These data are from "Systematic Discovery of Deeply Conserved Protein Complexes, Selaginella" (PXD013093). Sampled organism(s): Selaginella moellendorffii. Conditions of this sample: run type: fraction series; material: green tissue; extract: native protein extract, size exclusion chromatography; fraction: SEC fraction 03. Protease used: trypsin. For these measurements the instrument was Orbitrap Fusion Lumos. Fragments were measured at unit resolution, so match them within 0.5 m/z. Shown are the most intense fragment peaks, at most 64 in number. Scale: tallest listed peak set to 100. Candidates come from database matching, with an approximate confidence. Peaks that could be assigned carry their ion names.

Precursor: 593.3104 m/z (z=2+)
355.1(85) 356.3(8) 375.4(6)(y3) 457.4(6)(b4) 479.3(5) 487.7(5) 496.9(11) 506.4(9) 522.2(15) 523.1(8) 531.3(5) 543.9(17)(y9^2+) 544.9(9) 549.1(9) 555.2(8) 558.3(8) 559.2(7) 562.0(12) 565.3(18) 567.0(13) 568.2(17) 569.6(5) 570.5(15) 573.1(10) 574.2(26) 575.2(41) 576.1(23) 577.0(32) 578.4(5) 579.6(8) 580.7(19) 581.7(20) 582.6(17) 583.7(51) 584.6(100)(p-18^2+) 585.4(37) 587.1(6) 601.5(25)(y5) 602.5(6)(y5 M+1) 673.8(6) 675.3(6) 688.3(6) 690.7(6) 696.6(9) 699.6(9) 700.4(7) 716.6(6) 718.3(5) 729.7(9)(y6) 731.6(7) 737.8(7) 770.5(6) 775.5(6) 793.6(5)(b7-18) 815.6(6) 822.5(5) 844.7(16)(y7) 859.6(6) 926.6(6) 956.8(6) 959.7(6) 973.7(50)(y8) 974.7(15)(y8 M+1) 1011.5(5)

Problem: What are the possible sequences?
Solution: VLEDQPELSR - 99%